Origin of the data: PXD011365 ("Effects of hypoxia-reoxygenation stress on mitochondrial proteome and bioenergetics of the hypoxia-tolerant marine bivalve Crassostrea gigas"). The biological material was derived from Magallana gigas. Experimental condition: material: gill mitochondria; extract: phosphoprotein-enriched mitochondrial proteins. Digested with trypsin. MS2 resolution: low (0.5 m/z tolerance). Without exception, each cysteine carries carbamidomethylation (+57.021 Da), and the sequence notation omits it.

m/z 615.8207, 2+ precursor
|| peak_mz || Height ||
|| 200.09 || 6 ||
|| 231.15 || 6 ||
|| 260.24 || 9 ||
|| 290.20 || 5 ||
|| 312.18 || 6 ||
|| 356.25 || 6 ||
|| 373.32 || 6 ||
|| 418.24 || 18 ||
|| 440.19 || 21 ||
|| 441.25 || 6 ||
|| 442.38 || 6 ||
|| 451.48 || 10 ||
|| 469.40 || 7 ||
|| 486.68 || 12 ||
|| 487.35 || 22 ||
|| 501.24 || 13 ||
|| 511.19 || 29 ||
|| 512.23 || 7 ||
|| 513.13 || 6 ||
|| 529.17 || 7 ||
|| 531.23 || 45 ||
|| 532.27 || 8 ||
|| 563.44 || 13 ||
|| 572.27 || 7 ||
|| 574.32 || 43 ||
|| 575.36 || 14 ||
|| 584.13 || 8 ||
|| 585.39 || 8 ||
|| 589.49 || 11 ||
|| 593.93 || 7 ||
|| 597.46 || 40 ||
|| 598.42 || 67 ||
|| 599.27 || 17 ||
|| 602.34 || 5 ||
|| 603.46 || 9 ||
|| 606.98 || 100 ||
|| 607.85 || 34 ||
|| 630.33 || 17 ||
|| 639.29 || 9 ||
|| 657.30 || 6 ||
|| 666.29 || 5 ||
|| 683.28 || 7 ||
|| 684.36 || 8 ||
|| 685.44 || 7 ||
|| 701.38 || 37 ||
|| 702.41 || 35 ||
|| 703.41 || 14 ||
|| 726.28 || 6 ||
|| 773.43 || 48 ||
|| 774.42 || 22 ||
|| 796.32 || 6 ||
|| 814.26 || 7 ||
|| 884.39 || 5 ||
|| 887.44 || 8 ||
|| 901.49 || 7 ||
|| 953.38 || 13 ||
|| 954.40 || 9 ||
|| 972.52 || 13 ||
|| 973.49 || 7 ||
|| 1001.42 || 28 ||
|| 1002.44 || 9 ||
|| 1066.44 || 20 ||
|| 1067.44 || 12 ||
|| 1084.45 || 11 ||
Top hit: EEAQAQSNLIK [very high, 99%]
Elemental formula: C51H87N15O20
Calculated mass: 1229.6252 Da
Precursor error: +1.4 ppm
Intensity explained: 52%
Source protein: Band 7 domain-containing protein (A0A8W8KLJ8)
Protein positions: 260-270
Protein's organism: Magallana gigas
Observed mass: 1229.627 Da
Annotation: a2 231.15; y2 260.24; b3-H2O 312.18; y3-NH3 356.25; y3 373.32; b4-H2O 440.19; y8++ 451.48; y9++ 486.68; y4 487.35; a5 501.24; b5-H2O 511.19; b5 529.17; y5 574.32; y5 13C 575.36; prec-H2O++ 606.98; b6-H2O 639.29; b6 657.30; y6-H2O 684.36; y6 702.41; y6 13C 703.41; b7-H2O 726.28; y7 773.43; y7 13C 774.42; y8-NH3 884.39; y8 901.49; b9-H2O 953.38; y9 972.52; y9 13C 973.49; b10-H2O 1066.44; b10 1084.45